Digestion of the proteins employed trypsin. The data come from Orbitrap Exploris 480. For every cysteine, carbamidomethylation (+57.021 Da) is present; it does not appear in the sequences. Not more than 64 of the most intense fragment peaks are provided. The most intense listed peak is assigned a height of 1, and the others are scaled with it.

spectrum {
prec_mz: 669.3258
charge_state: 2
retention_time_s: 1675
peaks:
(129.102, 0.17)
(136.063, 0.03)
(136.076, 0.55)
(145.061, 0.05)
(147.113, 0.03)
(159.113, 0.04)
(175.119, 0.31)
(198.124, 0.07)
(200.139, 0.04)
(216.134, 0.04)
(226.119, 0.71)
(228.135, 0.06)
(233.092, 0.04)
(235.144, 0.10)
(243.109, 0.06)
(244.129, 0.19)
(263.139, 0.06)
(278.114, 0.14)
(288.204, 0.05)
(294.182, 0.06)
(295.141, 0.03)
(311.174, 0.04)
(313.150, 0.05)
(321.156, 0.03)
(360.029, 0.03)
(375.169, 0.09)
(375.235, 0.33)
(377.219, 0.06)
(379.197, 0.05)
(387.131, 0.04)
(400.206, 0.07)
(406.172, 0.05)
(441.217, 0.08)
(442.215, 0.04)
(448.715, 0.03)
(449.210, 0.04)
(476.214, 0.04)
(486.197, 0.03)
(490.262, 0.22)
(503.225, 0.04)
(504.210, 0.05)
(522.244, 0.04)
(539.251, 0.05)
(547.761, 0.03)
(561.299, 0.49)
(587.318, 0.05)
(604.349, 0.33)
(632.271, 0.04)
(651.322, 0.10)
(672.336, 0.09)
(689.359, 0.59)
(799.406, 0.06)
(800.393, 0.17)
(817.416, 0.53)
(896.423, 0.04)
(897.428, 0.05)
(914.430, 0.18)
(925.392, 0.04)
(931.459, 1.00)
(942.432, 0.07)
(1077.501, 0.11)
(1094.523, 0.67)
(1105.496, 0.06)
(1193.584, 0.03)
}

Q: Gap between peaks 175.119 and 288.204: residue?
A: That is a gap of 113.085, so it matches leucine or isoleucine (L/I) (residue mass 113.084).

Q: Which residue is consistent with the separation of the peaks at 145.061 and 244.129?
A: The gap is 99.068, which matches valine (V), residue mass 99.068.

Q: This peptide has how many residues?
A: 12 amino acid residues.

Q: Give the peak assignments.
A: imm. Y 136.08, b2 145.06, y1 175.12, a3 216.13, b3-18 226.12, int VY-28 235.14, int NQ 243.11, b3 244.13, int VY 263.14, int YN 278.11, y2 288.20, y3 375.24, y7-18^2 400.21, int YNQ 406.17, y4 490.26, b5-18 503.23, b5-17 504.21, y9-17^2 539.25, y9^2 547.76, y5 561.30, b6-17 632.27, y6-17 672.34, y6 689.36, y7-18 799.41, y7-17 800.39, y7 817.42, y8-17 914.43, y8 931.46, y9-17 1077.50, y9 1094.52, y10 1193.58

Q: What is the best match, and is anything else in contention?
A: GSVYNQQADSIR (confident)